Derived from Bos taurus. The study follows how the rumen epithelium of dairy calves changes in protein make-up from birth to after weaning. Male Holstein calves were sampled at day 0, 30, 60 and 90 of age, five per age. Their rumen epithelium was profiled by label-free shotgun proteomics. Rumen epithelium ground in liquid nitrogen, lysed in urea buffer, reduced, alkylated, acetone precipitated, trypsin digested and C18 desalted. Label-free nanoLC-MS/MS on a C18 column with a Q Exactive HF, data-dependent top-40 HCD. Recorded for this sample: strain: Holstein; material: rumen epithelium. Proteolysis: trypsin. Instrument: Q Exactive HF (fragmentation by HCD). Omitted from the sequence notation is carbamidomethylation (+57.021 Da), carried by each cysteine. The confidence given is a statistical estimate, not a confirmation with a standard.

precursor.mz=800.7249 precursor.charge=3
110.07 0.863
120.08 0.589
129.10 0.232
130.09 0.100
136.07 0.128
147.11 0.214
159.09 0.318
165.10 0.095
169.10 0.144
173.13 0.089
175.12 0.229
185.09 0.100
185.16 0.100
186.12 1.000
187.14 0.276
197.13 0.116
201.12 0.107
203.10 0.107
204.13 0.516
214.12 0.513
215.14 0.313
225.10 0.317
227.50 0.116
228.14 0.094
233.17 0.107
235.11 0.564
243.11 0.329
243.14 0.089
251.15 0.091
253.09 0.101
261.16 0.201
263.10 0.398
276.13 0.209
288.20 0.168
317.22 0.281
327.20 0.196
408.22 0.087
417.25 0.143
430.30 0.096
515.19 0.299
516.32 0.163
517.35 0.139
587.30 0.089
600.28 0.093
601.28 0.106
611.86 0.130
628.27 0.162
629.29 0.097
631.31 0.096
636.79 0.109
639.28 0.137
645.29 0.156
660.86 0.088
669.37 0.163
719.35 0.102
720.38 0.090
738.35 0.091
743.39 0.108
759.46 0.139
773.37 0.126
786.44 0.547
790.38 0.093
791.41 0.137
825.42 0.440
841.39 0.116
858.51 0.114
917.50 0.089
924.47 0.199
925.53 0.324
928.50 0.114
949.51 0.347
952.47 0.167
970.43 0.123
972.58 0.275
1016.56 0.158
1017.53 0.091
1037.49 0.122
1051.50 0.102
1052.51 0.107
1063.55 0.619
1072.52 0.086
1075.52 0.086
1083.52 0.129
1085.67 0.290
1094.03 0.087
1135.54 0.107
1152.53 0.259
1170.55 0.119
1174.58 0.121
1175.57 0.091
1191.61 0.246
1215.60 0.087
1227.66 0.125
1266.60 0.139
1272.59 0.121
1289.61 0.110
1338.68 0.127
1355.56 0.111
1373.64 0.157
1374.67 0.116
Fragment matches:
- a_2, 186.12
- imm. H, 110.07
- imm. F, 120.08
- b_2, 214.12
- y_1-18, 129.10
- y_1, 147.11
- y_2, 261.16
- y_8, 924.47
- b_3, 327.20
- y_12, 1373.64
- y_5, 639.28
- imm. Y, 136.07
- y_18^2, 1037.49
- y_15-17^2, 841.39
- y_9, 1052.51
- y_1-17, 130.09
- y_6, 738.35
- y_19^2, 1094.03
- y_3, 408.22
- y_10, 1215.60
Sequences that fit:
  NVIFIDMGHSAYQVSVCAFNK: confident
Modifications: only the fixed ones
Molecular formula: C107H162N28O31S2
Calculated monoisotopic mass: 2399.1402 Da
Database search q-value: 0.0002
Source protein: Heat shock 70 kDa protein 4L (HSPA4L, A0A3Q1M7L5)
Protein positions: 380-400
Protein's organism: Bos taurus
Measured neutral mass: 2399.153 Da
Residues the ladder does not order: N1-V2, F4-H9, S10-A11, V14-S15, C17-A18
Looks chimeric with: DFFQNYGNVVELR [z=2] - y_1 175.12, b_2 263.10, y_2 288.20, y_3 417.25, y_4 516.32, y_7 786.44, y_8 949.51, y_9 1063.55, y_10 1191.61, y_11 1338.68